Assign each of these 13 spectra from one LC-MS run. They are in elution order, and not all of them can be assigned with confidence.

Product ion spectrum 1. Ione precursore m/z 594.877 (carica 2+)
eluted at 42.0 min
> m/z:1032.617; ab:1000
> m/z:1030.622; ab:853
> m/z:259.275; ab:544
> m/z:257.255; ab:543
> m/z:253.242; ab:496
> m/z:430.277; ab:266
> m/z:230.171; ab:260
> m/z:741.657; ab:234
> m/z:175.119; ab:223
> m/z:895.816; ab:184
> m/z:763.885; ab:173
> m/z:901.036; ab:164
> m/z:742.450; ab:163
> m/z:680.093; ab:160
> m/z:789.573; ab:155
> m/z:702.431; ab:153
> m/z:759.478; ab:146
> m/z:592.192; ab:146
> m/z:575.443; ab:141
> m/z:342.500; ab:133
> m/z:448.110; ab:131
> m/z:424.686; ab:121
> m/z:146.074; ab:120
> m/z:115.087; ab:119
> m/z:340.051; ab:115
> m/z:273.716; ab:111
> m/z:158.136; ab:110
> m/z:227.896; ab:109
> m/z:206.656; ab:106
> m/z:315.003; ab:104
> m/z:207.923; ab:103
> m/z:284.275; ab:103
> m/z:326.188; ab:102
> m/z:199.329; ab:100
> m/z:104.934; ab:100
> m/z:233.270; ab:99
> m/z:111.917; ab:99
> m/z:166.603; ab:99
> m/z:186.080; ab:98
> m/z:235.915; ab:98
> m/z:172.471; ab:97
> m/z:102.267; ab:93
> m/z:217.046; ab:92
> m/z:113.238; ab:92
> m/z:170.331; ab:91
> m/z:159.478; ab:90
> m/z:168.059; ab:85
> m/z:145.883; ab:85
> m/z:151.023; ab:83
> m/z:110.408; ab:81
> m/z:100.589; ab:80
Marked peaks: no assignments
Shortlist: unidentified
Observed mass: 1187.739 Da

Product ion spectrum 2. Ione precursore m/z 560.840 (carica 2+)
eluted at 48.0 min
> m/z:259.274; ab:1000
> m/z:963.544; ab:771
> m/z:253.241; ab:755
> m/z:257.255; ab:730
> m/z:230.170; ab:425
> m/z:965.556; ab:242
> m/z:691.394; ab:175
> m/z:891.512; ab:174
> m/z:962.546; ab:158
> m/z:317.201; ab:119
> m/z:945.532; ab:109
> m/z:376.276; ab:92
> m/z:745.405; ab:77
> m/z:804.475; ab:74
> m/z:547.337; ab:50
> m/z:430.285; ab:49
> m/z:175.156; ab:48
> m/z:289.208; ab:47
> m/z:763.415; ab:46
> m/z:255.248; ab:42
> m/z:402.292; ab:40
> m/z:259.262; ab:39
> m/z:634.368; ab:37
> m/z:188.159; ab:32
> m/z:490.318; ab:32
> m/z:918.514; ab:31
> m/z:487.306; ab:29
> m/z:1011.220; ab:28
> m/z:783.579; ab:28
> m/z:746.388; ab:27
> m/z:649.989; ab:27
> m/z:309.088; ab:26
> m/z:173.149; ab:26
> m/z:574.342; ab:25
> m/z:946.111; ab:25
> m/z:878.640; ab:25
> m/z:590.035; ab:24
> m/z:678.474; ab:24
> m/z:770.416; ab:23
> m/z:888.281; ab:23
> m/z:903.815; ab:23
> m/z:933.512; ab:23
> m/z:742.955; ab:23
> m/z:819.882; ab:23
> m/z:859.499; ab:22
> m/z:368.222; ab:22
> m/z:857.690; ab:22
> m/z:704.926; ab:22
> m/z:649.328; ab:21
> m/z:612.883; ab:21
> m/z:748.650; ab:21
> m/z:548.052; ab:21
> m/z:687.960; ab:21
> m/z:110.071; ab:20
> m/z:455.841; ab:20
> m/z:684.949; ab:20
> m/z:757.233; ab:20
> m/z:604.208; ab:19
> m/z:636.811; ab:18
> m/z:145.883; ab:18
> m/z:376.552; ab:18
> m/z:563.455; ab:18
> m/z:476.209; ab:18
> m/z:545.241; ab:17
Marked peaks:
* 230.170 = tag ion
* 289.208 = a1
* 317.201 = b1
* 376.276 = y1
* 402.292 = a2
* 430.285 = b2
* 487.306 = b3
* 490.318 = y2
* 547.337 = y3
* 574.342 = b4
* 634.368 = y4
* 691.394 = y5
* 745.405 = b6
* 804.475 = y6
Shortlist: {"(tmt)-SLGSGNK(tmt)": "30%", "(tmt)-SGLSGNK(tmt)": "25%"}
The peaks leave doubt about the order of one residue pair.
Observed mass: 1119.665 Da

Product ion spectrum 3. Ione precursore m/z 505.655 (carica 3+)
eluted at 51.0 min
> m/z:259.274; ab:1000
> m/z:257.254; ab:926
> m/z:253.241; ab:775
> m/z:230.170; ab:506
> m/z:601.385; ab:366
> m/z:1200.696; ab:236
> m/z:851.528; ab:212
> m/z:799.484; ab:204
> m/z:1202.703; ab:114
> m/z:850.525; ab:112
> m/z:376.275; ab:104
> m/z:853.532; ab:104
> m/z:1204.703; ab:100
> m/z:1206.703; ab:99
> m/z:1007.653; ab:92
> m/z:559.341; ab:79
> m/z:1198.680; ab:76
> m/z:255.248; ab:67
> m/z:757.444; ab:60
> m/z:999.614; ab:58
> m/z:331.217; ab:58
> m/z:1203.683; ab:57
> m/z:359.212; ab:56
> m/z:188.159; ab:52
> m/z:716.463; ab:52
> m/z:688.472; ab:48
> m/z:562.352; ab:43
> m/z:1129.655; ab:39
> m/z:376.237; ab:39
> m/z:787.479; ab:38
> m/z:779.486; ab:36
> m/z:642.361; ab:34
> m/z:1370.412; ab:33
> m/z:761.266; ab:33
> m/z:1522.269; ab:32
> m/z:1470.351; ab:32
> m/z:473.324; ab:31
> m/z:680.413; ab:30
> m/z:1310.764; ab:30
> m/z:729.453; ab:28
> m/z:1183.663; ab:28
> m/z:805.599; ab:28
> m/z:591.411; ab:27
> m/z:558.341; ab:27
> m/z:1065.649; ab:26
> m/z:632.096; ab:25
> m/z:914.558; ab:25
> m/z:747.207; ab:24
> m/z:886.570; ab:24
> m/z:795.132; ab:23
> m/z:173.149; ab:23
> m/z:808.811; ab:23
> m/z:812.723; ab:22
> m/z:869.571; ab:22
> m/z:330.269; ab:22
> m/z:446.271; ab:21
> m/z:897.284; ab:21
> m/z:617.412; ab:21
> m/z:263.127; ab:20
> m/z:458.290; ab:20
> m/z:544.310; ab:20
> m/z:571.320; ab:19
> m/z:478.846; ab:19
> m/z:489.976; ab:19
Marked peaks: no assignments
Shortlist: none found
Observed mass: 1513.943 Da

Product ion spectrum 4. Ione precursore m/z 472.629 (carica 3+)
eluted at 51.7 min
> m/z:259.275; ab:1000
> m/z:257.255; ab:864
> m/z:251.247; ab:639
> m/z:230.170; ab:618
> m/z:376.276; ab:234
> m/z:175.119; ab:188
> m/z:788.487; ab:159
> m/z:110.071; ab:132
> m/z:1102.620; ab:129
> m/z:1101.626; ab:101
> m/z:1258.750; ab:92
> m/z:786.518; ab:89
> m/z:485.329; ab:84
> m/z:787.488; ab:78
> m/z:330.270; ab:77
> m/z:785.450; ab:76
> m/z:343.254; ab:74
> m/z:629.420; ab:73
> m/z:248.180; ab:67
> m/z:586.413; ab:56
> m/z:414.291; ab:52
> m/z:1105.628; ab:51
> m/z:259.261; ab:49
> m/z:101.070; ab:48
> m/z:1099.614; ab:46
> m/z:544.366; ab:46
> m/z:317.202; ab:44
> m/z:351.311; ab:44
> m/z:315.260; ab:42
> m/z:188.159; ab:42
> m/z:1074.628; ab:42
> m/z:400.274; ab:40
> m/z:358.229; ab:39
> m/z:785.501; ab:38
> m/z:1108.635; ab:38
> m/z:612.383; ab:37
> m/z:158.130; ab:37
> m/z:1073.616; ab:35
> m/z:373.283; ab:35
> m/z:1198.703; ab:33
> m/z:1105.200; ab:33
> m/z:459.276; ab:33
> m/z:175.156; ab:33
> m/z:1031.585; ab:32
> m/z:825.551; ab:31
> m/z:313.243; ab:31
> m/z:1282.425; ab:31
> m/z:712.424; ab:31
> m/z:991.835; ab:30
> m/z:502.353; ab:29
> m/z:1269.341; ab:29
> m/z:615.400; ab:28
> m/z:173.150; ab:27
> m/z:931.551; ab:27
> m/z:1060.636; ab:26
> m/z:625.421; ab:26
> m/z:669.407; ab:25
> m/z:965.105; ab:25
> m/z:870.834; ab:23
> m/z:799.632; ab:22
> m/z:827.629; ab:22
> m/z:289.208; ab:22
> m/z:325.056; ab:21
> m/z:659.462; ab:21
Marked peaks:
* 101.070 = Imm-Q
* 175.119 = y1
* 230.170 = tag ion
* 315.260 = a1
* 343.254 = b1
* 414.291 = b2
* 485.329 = b3
* 612.383 = b8-18^2
* 931.551 = y6
* 1073.616 = y8
* 1074.628 = y8 M+1
Shortlist: {"(tmt)-IAAQGDK(tmt)VR": "55%"}
Observed mass: 1414.865 Da

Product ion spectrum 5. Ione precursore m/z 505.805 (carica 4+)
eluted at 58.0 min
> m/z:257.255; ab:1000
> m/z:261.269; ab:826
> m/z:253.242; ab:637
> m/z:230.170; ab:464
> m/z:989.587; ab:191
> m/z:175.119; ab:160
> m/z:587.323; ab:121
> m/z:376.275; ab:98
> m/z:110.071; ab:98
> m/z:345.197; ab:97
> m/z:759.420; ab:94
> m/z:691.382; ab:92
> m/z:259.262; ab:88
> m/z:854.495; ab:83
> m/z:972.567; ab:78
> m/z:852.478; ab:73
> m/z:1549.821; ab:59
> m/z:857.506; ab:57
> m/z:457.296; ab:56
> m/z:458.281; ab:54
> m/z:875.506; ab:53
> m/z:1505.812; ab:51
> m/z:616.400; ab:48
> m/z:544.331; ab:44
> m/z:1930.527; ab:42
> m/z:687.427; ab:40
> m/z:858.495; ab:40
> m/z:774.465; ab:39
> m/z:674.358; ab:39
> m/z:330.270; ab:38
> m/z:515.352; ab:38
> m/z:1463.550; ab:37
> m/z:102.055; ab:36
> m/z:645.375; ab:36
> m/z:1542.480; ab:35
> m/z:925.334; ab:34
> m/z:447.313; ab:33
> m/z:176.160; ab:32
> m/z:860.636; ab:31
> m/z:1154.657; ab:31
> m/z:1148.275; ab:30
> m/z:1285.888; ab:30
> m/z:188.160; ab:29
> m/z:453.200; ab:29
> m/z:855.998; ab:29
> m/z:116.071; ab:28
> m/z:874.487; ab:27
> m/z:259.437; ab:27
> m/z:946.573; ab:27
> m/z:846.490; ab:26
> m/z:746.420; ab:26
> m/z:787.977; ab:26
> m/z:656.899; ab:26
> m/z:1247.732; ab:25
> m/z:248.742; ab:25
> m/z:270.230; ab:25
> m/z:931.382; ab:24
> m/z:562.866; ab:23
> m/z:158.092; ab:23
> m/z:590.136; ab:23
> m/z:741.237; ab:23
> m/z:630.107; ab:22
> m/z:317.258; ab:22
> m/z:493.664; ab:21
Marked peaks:
* 102.055 = Imm-E
* 158.092 = y1-17
* 175.119 = y1
* 230.170 = tag ion
* 345.197 = b1
* 458.281 = b2
* 515.352 = y2-17
* 587.323 = b3
* 616.400 = y3-17
* 674.358 = b4
* 774.465 = y5-17
* 875.506 = y6-17
* 972.567 = y7-17
* 989.587 = y7
Shortlist: {"(tmt)-DLESK(tmt)PTSATK(tmt)R": "95%"}
Modified residues: a TMT 6/10/11-plex tag on the N-terminus, a TMT 6/10/11-plex tag on K5 and a TMT 6/10/11-plex tag on K11 | Share of listed intensity explained: 25% | Backbone bonds with an ion: 6 of 11 | Observed mass: 2019.191 Da

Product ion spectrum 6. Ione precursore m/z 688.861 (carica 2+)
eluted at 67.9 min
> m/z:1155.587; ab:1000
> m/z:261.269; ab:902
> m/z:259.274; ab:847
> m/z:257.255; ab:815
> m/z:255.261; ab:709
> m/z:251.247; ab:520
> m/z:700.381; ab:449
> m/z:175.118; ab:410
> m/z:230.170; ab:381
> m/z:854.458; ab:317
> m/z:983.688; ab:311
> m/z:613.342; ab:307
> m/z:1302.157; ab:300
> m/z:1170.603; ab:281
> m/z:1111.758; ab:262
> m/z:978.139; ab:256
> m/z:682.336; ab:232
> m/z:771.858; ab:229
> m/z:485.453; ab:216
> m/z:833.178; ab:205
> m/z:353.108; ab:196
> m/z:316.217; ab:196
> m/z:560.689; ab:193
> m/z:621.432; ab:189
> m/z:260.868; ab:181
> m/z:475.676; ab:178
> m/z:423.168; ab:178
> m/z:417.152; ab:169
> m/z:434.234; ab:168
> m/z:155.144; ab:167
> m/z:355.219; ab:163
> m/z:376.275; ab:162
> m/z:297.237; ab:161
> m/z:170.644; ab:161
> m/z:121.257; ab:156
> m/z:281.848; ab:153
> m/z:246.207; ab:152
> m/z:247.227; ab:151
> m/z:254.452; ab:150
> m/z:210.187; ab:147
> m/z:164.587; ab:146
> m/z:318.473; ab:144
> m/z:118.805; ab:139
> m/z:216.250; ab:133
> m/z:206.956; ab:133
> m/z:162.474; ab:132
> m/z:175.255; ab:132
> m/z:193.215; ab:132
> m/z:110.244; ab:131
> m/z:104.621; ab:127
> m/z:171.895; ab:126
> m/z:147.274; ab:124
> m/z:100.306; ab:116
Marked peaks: no assignments
Shortlist: unidentified
Observed mass: 1375.707 Da

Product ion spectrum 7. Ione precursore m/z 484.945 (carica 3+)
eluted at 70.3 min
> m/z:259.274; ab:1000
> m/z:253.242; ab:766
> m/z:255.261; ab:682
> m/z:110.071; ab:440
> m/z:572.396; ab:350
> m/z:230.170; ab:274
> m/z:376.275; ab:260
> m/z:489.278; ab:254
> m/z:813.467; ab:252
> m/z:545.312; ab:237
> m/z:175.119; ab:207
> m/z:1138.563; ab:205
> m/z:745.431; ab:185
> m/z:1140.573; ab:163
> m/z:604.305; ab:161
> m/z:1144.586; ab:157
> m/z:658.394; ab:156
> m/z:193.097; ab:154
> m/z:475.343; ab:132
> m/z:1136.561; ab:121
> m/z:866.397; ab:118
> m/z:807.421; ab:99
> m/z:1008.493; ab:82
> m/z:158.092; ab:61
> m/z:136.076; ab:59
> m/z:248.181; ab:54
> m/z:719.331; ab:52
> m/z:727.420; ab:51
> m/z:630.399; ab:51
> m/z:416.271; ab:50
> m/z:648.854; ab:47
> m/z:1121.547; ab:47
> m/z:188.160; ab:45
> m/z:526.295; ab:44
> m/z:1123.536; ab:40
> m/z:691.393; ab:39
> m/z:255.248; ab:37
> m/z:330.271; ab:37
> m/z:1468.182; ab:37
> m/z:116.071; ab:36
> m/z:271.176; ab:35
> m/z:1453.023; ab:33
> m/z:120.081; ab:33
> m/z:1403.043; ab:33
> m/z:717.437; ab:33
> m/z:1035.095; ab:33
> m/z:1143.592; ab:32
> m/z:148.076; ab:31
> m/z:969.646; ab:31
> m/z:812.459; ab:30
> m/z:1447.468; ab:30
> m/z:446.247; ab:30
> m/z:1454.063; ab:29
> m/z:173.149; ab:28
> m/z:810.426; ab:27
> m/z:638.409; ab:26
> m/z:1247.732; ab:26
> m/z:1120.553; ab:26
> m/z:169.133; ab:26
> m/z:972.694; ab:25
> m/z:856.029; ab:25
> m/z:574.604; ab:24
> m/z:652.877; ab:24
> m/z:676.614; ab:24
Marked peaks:
* 120.081 = Imm-F
* 158.092 = y1-17
* 175.119 = y1
* 230.170 = tag ion
* 271.176 = y2-17
* 489.278 = y4
* 526.295 = b5^2
* 604.305 = y5
* 719.331 = y6
* 866.397 = y7
Shortlist: {"(tmt)-K(tmt)FDDSNLR": "90%"}
Modified residues: a TMT 6/10/11-plex tag on the N-terminus and a TMT 6/10/11-plex tag on K1 | Share of listed intensity explained: 16% | Backbone bonds with an ion: 6 of 7 | Observed mass: 1451.813 Da

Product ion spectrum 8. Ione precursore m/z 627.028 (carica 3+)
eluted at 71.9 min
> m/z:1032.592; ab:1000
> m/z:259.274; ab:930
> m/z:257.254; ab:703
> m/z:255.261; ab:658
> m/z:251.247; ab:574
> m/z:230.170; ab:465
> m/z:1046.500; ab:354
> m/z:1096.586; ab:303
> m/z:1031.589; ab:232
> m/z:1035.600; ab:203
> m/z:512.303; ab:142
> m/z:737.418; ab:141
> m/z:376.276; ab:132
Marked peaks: no assignments
Shortlist: unknown
Observed mass: 1878.062 Da

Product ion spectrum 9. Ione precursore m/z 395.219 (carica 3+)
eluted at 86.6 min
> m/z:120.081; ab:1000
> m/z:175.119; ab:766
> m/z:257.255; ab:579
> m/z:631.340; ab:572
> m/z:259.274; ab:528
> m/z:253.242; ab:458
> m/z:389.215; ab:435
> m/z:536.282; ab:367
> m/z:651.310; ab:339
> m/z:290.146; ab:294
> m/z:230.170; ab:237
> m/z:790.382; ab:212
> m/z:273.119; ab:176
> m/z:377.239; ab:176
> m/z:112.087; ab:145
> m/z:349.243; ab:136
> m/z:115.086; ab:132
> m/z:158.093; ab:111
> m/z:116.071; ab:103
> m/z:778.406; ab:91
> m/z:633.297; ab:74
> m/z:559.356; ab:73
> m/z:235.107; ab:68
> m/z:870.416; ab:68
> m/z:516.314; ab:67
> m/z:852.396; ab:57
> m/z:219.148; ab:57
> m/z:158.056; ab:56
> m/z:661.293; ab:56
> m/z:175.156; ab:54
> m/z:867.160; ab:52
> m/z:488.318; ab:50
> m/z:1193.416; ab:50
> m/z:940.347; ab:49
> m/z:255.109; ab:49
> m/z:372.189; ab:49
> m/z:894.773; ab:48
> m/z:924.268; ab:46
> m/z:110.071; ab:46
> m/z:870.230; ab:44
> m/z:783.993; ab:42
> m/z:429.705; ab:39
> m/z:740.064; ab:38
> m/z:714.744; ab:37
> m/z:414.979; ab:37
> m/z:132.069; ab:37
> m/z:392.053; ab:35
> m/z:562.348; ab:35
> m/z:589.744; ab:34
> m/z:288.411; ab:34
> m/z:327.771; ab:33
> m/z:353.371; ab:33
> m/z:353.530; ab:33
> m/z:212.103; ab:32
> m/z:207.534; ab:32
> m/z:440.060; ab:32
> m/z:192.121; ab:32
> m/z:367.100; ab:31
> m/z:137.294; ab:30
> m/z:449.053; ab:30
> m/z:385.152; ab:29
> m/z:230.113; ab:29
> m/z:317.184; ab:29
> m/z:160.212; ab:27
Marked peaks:
* 112.087 = Imm-R-17
* 120.081 = Imm-F
* 158.093 = y1-17
* 175.119 = y1
* 230.170 = tag ion
* 273.119 = y2-17
* 290.146 = y2
* 349.243 = a1
* 372.189 = y3-17
* 377.239 = b1
* 389.215 = y3
* 516.314 = b2-17
* 536.282 = y4
* 631.340 = b3-17
* 633.297 = y5-18
* 651.310 = y5
* 778.406 = b4-17
* 790.382 = y6-17
Shortlist: {"(tmt)-FRDFVDR": "99%"}
Modified residues: a TMT 6/10/11-plex tag on the N-terminus | Share of listed intensity explained: 60% | Backbone bonds with an ion: 6 of 6 | Observed mass: 1182.635 Da

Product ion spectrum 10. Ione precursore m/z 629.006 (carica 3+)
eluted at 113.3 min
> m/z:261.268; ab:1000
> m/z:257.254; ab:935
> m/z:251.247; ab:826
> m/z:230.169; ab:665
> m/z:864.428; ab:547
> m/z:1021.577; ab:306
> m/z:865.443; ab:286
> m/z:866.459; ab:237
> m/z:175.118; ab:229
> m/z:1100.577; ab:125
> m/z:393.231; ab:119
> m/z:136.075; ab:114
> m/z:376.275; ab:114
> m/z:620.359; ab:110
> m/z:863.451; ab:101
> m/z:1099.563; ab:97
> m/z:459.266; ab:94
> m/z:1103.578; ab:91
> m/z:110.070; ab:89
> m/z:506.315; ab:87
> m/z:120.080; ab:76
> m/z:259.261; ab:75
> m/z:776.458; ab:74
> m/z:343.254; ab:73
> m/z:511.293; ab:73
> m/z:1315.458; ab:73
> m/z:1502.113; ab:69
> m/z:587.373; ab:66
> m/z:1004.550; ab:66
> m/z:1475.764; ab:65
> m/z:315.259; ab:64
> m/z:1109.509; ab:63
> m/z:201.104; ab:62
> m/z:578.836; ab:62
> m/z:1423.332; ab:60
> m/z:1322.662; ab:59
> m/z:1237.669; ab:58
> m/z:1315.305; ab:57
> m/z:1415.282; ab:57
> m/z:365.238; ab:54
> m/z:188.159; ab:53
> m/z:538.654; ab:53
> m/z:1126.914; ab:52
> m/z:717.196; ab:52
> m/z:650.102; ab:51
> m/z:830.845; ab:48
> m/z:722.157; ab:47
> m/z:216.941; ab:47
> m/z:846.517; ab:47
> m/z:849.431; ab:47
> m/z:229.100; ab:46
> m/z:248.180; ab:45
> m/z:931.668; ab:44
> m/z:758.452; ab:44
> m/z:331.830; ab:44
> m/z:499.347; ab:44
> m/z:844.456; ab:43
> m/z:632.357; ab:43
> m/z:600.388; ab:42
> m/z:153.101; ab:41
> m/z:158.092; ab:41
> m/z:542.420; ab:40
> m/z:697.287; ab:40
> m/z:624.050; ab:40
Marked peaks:
* 120.080 = Imm-F
* 136.075 = Imm-Y
* 158.092 = y1-17
* 175.118 = y1
* 230.169 = tag ion
* 365.238 = a1
* 393.231 = b1
* 506.315 = b2
* 511.293 = y6^2
* 620.359 = b3
* 776.458 = y4-17
* 864.428 = b5
* 1004.550 = y6-17
* 1021.577 = y6
Shortlist: {"(tmt)-YLNEDPMFNK(tmt)R": "75%"}
Observed mass: 1883.996 Da

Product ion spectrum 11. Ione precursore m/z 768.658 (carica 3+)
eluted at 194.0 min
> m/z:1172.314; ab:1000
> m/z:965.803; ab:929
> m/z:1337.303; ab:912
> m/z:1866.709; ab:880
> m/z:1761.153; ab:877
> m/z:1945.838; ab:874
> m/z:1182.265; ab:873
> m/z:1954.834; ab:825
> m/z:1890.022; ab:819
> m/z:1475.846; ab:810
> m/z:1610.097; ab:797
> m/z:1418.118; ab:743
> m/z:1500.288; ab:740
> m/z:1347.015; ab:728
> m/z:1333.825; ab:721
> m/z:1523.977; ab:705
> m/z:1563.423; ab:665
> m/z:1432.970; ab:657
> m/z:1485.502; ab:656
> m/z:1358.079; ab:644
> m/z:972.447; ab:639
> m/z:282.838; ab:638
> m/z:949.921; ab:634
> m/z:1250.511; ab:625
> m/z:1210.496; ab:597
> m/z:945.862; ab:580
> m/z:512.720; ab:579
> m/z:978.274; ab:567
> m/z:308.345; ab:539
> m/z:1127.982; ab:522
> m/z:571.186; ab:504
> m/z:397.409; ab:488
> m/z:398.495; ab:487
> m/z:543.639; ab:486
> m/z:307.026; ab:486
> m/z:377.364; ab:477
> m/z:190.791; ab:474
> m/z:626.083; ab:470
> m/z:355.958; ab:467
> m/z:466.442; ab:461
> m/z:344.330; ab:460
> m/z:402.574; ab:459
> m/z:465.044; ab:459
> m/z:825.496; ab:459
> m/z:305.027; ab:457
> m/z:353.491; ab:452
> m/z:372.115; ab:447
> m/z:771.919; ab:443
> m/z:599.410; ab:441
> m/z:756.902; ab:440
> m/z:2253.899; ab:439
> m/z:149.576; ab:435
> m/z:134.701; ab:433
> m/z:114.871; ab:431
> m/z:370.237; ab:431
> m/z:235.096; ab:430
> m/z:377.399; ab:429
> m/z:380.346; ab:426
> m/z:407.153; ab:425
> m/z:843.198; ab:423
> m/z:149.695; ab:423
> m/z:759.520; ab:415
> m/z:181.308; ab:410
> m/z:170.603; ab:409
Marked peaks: no assignments
Shortlist: no peptide assigned
Observed mass: 2302.952 Da

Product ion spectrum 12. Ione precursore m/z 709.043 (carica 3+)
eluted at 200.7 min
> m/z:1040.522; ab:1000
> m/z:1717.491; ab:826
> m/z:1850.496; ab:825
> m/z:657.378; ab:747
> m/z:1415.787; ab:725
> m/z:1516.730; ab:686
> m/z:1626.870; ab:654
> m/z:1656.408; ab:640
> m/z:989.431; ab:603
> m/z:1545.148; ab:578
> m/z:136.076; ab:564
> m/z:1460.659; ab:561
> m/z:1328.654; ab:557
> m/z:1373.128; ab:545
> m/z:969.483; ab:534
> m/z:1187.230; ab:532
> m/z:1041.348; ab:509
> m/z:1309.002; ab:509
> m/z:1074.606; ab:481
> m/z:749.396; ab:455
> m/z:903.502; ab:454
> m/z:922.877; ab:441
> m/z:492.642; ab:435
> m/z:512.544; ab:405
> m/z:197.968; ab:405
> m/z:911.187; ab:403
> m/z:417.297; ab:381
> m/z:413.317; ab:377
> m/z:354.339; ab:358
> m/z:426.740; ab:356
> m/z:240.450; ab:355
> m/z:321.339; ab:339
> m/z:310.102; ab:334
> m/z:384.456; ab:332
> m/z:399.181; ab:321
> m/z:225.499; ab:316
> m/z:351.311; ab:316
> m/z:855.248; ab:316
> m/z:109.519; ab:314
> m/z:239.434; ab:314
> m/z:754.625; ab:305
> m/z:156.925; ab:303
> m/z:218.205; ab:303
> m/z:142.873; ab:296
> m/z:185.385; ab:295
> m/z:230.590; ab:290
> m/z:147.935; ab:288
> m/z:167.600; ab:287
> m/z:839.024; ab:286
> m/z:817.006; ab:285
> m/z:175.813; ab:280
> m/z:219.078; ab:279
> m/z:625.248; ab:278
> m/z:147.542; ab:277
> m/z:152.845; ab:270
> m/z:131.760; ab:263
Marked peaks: no assignments
Shortlist: not identified
Observed mass: 2124.107 Da

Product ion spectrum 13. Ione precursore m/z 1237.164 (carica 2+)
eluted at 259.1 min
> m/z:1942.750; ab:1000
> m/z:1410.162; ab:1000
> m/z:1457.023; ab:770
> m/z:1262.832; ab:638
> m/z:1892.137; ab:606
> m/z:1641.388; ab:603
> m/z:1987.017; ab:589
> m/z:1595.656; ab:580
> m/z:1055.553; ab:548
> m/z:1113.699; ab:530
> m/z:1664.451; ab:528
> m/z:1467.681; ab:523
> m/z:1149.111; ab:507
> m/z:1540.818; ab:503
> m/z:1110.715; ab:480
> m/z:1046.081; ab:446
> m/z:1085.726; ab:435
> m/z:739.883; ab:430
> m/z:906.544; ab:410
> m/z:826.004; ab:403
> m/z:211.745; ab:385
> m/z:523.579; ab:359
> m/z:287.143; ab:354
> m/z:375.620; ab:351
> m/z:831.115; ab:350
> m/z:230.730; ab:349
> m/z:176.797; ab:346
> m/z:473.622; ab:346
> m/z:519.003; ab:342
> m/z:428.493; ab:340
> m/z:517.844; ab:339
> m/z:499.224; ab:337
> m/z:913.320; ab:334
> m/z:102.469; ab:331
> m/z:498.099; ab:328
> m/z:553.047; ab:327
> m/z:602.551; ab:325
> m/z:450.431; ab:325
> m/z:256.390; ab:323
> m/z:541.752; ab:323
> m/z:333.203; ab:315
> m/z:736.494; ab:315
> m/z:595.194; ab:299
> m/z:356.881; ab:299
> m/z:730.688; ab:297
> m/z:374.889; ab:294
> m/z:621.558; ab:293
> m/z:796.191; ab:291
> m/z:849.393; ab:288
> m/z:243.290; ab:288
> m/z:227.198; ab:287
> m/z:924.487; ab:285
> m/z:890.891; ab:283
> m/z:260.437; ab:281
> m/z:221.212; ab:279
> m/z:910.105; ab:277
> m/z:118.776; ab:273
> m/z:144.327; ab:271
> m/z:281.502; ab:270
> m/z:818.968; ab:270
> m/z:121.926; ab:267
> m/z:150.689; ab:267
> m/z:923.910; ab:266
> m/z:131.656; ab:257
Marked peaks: no assignments
Shortlist: none found
Observed mass: 2472.313 Da

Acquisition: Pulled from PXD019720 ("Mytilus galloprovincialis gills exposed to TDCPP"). The biological material was derived from Mytilus galloprovincialis. Sample conditions: run type: fraction series; material: gills; mixed conditions: control, solvent control (acetone) and TDCPP 10 µg/L at 7 and 28 days; extract: high pH reversed-phase peptide fraction; fraction: fraction 5. The peptides come from proteins digested with trypsin. Instrument | LTQ Orbitrap Elite.